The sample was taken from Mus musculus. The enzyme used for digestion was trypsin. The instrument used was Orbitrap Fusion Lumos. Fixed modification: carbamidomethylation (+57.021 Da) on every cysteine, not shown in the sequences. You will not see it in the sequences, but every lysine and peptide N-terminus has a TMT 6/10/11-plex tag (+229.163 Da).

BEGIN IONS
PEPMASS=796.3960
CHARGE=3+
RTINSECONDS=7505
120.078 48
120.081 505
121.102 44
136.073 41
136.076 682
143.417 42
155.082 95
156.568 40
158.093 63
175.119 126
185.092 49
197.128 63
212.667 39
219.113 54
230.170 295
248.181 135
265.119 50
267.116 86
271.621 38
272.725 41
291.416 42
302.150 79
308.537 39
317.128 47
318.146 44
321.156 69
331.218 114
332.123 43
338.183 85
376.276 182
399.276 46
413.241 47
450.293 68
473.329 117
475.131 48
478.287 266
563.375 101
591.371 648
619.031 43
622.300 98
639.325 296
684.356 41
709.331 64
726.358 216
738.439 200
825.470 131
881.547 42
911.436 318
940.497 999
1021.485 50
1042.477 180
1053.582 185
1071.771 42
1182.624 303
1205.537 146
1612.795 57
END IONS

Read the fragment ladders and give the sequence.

For precursor m/z 796.3960 and charge 3+: neutral mass 2386.166 Da.

Beginning at water plus a proton (19.018), read the y ions from the C-terminus:
y1 175.119: +156.101 = R
y2 338.183: +163.064 = Y
y? 639.325: +301.142 = a gap (residues unknown)
y? 726.358: +87.033 = S
y? 911.436: +185.078 = tentatively A + N, or G + Q, order unknown
y? 1042.477: +131.041 = M
y? 1205.537: +163.060 = Y
From the end of the y ladder to the whole peptide (MH+): 1181.64 = a gap (residues unknown)

Start at 1.007 (a proton) and follow the b series from the N-terminus:
b1 331.218: +330.211 = T with the terminal +229.16
b2 478.287: +147.069 = F
b3 591.371: +113.084 = L/I
b4 738.439: +147.068 = F
b5 825.470: +87.031 = S
b6 940.497: +115.027 = D
b7 1053.582: +113.085 = L/I
b8 1182.624: +129.042 = E

Result: TFLFSDLEYM<185.078>S<301.142>YR, incomplete where a mass is shown. I and L are not distinguished.

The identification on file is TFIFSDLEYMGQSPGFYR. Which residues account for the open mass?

185.078 Da is GQ, whose residues add up to 185.080.
301.142 Da is PGF, whose residues add up to 301.143.
Total: 2386.151 Da calculated, 2386.166 Da from the precursor.

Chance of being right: 99%
Peak labels: 175.119 = y1 +R, 338.183 = y2 +Y, 639.325 = y5 +PGF, 726.358 = y6 +S, 911.436 = y8 +GQ, 1042.477 = y9 +M, 1205.537 = y10 +Y, 331.218 = b1 +T, 478.287 = b2 +F, 591.371 = b3 +I, 738.439 = b4 +F, 825.470 = b5 +S, 940.497 = b6 +D, 1053.582 = b7 +L, 1182.624 = b8 +E, 158.093 = y1-NH3, 321.156 = y2-NH3, 622.300 = y5-NH3, 709.331 = y6-NH3, 450.293 = a2, 563.375 = a3, 155.082 = internal-PG, 185.092 = internal-SP, 302.150 = internal-PGF, 317.128 = internal-MGQ, 120.081 = immonium F, 136.076 = immonium Y, 230.170 = whole tag